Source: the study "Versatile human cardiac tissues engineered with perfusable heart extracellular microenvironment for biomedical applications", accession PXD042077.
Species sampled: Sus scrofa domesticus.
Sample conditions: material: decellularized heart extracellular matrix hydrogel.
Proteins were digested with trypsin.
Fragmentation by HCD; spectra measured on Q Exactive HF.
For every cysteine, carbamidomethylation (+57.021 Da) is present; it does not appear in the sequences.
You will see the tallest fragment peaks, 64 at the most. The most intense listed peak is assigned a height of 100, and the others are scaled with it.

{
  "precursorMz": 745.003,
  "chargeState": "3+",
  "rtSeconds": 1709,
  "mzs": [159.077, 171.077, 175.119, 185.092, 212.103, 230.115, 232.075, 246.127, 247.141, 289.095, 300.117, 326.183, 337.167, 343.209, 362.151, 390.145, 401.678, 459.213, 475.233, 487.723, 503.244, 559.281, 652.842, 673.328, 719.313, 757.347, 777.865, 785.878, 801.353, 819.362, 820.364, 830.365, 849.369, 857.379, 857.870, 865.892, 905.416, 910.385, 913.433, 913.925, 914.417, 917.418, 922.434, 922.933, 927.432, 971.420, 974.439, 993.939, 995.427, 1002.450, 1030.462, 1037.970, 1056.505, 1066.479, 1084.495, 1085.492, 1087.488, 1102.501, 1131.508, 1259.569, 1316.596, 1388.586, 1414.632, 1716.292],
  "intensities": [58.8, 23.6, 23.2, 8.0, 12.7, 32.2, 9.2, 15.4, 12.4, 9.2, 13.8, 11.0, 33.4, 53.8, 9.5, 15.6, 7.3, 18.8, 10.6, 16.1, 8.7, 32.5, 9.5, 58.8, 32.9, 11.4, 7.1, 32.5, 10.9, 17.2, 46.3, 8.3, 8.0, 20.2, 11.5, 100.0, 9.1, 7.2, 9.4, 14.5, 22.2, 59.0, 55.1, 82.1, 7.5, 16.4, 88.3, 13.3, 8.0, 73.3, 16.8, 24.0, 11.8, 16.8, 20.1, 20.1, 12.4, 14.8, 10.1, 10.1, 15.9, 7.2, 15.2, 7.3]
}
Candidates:
1) TGACLCRPNTQGPTCSEPAR - 99%
Mods: only the fixed ones | Elemental formula: C87H145N31O32S3 | Explained intensity: 76% | Cleavages seen: 16 of 19
Assigned peaks:
175.119  y1 +R
343.209  y3 +PA
559.281  y5 +SE
719.313  y6 +C
820.364  y7 +T
917.418  y8 +P
459.213  y8(2+)
974.439  y9 +G
487.723  y9(2+)
1102.501  y10 +Q
1414.632  y13 +PNT
785.878  y14(2+) +R
865.892  y15(2+) +C
922.434  y16(2+) +L
1002.450  y17(2+) +C
1037.970  y18(2+) +A
1066.479  y19(2+) +G
159.077  b2 +TG
230.115  b3 +A
390.145  b4 +C
819.362  b7 +LCR
1030.462  b9 +PN
1131.508  b10 +T
1259.569  b11 +Q
1316.596  b12 +G
326.183  y3-NH3
1084.495  y10-H2O
857.379  y15-NH3(2+)
913.433  y16-H2O(2+)
913.925  y16-NH3(2+)
993.939  y17-NH3(2+)
212.103  b3-H2O
801.353  b7-H2O
362.151  a4
232.075  int AC
289.095  int GAC
922.933  y16(2+)+i
1085.492  y10-H2O+i